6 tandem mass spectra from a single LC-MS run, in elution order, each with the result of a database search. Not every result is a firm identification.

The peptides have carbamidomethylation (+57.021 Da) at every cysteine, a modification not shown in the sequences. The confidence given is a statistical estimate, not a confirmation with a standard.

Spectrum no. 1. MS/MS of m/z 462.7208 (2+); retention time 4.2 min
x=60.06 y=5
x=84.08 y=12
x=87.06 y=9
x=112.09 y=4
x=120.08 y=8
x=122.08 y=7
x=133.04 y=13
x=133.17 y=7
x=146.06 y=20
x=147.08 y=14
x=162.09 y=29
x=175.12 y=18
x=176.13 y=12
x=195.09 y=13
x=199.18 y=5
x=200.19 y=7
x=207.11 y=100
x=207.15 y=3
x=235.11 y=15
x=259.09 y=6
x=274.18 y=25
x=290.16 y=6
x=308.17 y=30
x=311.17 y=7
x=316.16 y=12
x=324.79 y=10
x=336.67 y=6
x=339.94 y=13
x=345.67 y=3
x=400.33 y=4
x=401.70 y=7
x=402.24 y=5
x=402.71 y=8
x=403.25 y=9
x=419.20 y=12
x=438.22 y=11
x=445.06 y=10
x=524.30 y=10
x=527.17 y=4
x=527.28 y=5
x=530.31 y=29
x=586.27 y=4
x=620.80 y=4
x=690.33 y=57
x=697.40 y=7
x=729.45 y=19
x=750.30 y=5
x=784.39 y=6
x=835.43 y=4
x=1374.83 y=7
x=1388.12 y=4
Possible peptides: {"SFCQQVR": "very high"}
Assignments:
112.09 Imm-R-NH3
120.08 Imm-F
133.04 Imm-C(cam)
175.12 y1
207.11 a2
235.11 b2
274.18 y2
345.67 y5++
402.24 y3
419.20 y6++
530.31 y4
690.33 y5

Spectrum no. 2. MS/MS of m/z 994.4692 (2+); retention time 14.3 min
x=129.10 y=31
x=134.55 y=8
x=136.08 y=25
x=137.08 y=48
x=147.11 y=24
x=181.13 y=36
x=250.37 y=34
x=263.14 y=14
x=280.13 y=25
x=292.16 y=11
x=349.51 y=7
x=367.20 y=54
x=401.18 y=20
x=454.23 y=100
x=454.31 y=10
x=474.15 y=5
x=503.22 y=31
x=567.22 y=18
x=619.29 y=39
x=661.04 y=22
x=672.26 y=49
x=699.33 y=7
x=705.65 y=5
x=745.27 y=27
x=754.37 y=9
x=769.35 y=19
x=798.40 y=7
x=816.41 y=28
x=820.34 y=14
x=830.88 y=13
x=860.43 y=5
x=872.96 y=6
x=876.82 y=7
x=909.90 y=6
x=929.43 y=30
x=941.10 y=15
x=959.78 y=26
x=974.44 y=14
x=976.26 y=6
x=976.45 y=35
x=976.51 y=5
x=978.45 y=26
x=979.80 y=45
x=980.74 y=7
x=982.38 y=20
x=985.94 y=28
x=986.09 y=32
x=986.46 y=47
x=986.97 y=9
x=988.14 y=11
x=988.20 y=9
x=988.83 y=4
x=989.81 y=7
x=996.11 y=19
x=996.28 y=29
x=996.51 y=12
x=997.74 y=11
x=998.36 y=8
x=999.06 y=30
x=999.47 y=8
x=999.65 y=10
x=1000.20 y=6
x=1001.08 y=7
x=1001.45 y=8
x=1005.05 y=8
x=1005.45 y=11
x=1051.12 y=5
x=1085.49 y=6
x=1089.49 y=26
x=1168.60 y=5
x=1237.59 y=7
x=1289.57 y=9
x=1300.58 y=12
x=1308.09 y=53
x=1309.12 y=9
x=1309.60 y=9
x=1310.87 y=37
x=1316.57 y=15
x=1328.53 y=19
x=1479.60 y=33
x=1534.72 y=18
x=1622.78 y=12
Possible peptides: {"GIAGREDVTDNSGYVSGYK": "high"}
Assignments:
129.10 y1-H2O
136.08 Imm-Y
147.11 y1
292.16 y2-H2O
367.20 y3
454.23 y4
699.33 b7
798.40 b8
830.88 b17-H2O++
974.44 y9
985.94 parent-NH3++
1089.49 y10
1534.72 b15

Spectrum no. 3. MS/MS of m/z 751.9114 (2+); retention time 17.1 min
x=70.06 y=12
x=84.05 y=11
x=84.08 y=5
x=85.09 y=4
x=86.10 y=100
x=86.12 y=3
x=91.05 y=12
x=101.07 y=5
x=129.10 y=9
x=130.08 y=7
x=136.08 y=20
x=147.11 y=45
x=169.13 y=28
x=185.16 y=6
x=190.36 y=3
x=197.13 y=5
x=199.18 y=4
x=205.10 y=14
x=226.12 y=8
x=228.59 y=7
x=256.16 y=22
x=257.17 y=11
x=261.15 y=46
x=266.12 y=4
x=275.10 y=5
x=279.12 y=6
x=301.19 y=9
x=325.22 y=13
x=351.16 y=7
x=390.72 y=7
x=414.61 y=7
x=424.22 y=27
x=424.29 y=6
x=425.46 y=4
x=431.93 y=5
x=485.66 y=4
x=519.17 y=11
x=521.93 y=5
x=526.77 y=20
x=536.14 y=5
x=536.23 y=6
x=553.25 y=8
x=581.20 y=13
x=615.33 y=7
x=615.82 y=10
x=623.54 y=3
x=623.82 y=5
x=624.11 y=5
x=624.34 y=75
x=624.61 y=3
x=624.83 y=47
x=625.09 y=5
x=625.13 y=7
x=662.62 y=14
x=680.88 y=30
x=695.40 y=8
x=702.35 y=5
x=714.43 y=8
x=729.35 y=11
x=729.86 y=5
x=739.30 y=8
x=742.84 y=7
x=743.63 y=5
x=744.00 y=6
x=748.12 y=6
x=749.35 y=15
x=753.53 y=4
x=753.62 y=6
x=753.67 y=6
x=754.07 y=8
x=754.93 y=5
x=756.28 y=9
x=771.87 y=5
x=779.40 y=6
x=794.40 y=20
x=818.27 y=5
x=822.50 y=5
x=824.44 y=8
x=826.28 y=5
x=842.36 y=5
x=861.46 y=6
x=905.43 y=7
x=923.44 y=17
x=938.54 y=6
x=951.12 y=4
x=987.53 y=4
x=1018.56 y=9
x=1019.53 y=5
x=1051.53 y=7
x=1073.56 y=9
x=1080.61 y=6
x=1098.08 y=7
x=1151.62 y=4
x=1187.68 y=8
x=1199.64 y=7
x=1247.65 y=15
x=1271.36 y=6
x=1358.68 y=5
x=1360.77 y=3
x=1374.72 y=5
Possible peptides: {"AALPVKELQEYNK": "very high"}
Assignments:
70.06 Imm-P
84.08 Imm-K-NH3
86.10 Imm-L/I
101.07 Imm-Q
129.10 y1-H2O
130.08 y1-NH3
136.08 Imm-Y
147.11 y1
169.13 internal-PV-CO
197.13 internal-PV
256.16 b3
261.15 y2
325.22 internal-PVK
424.22 y3
536.23 y4-NH3
553.25 y4
615.33 y10-H2O++
615.82 y10-NH3++
624.34 y10++
680.88 y11++
695.40 internal-PVKELQ
794.40 y6
822.50 b8
905.43 y7-H2O
923.44 y7
1051.53 y8
1247.65 y10
1360.77 y11

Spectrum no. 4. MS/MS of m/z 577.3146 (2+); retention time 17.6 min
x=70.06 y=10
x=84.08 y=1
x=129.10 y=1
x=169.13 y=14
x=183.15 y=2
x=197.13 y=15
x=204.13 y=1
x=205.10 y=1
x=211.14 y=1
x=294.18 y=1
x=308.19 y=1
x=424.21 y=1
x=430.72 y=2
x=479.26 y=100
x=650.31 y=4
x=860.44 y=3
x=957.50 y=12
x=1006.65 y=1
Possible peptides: no confident match

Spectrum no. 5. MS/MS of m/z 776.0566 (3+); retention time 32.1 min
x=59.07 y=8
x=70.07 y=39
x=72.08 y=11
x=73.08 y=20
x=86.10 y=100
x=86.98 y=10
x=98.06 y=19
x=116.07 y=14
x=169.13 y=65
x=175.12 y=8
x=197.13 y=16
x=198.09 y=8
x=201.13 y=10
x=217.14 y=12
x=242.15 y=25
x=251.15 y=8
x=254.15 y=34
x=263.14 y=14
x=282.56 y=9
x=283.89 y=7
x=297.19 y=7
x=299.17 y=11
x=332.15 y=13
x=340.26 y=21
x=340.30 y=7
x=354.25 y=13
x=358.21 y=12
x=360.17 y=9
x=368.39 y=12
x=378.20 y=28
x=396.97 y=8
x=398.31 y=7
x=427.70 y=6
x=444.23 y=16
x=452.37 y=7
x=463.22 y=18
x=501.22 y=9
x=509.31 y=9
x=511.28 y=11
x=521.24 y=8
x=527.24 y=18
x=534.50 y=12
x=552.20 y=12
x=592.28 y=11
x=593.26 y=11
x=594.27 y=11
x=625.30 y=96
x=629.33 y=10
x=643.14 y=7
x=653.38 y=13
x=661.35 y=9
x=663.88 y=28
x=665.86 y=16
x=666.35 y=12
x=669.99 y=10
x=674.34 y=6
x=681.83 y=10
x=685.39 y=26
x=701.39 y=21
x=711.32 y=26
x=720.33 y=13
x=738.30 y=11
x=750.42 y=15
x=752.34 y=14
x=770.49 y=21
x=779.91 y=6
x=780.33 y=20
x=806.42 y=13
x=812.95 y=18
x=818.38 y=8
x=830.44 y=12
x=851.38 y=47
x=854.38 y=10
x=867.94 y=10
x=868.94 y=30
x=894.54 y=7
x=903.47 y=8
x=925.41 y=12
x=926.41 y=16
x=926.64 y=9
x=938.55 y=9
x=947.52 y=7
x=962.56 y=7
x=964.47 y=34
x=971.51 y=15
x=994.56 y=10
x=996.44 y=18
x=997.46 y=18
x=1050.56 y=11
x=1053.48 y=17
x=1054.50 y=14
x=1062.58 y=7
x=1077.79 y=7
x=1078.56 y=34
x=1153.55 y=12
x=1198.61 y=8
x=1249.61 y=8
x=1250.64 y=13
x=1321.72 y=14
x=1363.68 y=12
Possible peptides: {"LAMQEFMILPVGAANFSEAMR": "high"}
Assignments:
70.07 Imm-P
72.08 Imm-V
86.10 Imm-L/I
175.12 y1
254.15 internal-PVG
299.17 internal-VGAA
358.21 internal-MIL
360.17 y3-NH3
427.70 y7++
444.23 b4
463.22 y8++
521.24 internal-EFMI
527.24 y10++
593.26 y5
625.30 y12++
681.83 y13++
720.33 b6
851.38 b7
854.38 y7
868.94 y16-NH3++
925.41 y8
964.47 b8
996.44 y9
997.46 y18-NH3++
1053.48 y10
1249.61 y12

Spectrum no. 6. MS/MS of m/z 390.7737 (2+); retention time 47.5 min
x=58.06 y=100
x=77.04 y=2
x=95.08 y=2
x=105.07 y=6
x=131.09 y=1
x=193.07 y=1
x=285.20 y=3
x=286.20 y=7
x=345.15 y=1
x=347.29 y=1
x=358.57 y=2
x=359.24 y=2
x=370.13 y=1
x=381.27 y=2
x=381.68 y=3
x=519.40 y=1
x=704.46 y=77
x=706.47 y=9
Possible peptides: unknown

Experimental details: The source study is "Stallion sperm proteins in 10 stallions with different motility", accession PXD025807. Sample: Equus caballus. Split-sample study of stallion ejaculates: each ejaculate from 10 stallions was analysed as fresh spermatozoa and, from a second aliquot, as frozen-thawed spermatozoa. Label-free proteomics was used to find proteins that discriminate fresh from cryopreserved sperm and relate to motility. Sperm proteins digested with trypsin; peptides separated on an AdvanceBio Peptide Mapping C18 column (65 min acetonitrile gradient) and analysed on an Agilent Q-TOF in positive ESI with auto MS/MS, label-free. Recorded for this sample: material: spermatozoa; method: reversed-phase UHPLC, positive ESI, Q-TOF, auto MS/MS, label-free. Proteolysis: trypsin. Fragmentation technique: CID.